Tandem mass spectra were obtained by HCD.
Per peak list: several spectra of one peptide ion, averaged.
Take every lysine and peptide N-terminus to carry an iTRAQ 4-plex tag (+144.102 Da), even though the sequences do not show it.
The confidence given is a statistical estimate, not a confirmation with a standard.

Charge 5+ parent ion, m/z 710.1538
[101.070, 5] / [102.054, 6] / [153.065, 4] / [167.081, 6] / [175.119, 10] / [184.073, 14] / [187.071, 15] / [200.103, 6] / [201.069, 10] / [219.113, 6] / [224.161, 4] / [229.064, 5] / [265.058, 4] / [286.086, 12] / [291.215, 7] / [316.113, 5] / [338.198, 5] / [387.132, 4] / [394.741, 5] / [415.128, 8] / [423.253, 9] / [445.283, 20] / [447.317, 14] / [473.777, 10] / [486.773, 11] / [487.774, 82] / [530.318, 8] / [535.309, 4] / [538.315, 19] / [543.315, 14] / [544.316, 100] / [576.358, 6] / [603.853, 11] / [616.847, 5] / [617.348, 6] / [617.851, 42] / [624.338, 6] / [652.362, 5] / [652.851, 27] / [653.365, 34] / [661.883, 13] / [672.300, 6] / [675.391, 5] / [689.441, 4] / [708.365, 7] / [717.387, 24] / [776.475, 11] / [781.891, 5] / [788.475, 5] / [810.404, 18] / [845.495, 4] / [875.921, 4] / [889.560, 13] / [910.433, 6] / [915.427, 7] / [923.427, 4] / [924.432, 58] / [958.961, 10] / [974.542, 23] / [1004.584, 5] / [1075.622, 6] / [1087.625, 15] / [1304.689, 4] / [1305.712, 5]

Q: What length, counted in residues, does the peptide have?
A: Number of residues: 28.

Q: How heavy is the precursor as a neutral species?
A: The calculation (m/z − 1.00728) × 5 returns 3545.733 Da.

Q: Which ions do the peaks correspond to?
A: b_7 2+ at 544.316, b_6 2+ at 487.774, b_8 2+ at 617.851, b_9 2+ at 653.365, y_11 2+ at 652.851, b_6 at 974.542, y_6 2+ at 445.283, y_8 2+ at 538.315, y_14 2+ at 810.404, b_7 at 1087.625, internal-GE at 187.071, y_2 at 447.317, y_6 at 889.560, y_5 at 776.475, y_17-H3PO4 2+ at 958.961, y_1 at 175.119, b_5 2+ at 423.253, y_16-H3PO4 2+ at 910.433, y_8 at 1075.622, Imm-E at 102.054, internal-FA at 219.113, y_17 3+ at 672.300, internal-AQ at 200.103, y_10 2+ at 624.338, y_3 at 576.358, b_3 2+ at 338.198, Imm-Q at 101.070, b_3 at 675.391, y_11 iso1 at 1305.712, internal-GEE at 316.113, b_4 2+ at 394.741, y_13 2+ at 781.891, b_4 at 788.475, y_7 at 1004.584, y_11 at 1304.689, b_7-H2O 2+ at 535.309, y_4 at 689.441, internal-PS[Phospho] at 265.058, b_5 at 845.495, y_15 2+ at 875.921, y_2 2+ at 224.161

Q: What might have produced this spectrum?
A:
1. KEELGELFAQVPS[Phospho]MGEEGGDADLSIEKR (prob. 99%)

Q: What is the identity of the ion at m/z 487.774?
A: The ion b_6 2+ accounts for m/z 487.774: the first 6 residues (KEELGE), charge 2+.

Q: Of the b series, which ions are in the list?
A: b3, b4, b5, b6, b7, b8 and b9.

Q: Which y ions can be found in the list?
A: y1, y2, y3, y4, y5, y6, y7, y8, y10, y11, y13, y14, y15 and y17.